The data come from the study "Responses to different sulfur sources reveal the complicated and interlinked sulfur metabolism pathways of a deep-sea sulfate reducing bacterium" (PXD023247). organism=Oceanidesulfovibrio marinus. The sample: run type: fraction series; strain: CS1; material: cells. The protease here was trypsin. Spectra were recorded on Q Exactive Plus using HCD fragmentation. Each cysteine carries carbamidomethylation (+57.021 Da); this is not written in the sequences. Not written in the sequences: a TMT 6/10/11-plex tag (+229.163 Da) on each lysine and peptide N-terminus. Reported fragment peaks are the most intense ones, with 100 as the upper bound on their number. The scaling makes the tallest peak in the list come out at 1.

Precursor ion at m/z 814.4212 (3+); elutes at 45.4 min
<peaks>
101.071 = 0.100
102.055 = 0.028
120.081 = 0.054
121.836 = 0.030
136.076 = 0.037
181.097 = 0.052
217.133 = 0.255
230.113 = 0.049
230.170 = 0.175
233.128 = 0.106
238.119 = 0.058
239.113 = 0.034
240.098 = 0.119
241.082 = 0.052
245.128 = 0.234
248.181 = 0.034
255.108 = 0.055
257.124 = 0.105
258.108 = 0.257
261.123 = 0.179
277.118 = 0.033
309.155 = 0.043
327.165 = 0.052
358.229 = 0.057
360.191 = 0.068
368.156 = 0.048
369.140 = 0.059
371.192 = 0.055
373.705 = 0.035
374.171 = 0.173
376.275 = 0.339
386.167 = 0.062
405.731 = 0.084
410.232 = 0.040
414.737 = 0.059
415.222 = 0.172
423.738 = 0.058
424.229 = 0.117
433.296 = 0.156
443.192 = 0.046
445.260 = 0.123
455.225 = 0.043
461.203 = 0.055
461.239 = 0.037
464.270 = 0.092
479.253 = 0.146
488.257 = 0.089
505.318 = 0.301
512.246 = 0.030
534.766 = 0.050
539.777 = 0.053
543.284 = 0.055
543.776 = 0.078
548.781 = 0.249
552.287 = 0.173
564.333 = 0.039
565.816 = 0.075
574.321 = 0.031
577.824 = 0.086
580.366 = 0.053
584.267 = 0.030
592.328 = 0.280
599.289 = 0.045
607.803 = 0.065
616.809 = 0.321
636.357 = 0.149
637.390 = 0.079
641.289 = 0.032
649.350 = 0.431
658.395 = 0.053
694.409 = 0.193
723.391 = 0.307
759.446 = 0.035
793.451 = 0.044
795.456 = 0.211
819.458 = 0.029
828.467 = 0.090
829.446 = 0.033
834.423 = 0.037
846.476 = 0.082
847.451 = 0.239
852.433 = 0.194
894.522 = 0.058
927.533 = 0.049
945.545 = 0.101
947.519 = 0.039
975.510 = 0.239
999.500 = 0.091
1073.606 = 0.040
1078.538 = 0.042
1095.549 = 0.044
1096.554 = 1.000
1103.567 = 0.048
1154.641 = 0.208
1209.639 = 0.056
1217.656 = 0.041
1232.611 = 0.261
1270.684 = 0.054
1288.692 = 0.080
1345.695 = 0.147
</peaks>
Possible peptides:
1) GASFGPTQQEIPFESMEK (99%)
Mods: only the fixed ones | Calculated mass: 2440.2350 Da | Precursor mass error: +2.8 ppm | Cleavages seen: 15 of 17 | Species: Oceanidesulfovibrio marinus
Matched peaks: Imm-Q = 101.07, Imm-E = 102.06, Imm-F = 120.08, int. PF-CO = 217.13, int. TQ = 230.11, cleaved tag = 230.17, int. QE-H2O = 240.10, int. PF = 245.13, int. QQ = 257.12, int. QE = 258.11, int. FE = 277.12, int. PTQ-H2O = 309.16, int. PTQ = 327.17, b2 = 358.23, int. QQE-H2O = 368.16, int. QEI = 371.19, int. PFE = 374.17, y1 = 376.28, int. QQE = 386.17, b3 = 445.26, int. PTQQ = 455.23, int. PFES = 461.20, y2 = 505.32, y7-H2O 2+ = 539.78, y7 2+ = 548.78, a4 = 564.33, b4-H2O = 574.32, int. PTQQE = 584.27, b4 = 592.33, y3 = 636.36, b5 = 649.35, y4 = 723.39, a7 = 819.46, b7-H2O = 829.45, y5-H2O = 834.42, b7 = 847.45, y5 = 852.43, a8 = 947.52, b8 = 975.51, y6 = 999.50, y7-H2O = 1078.54, y7 = 1096.55, b9 = 1103.57, y8 = 1209.64, b10 = 1232.61, b11 = 1345.70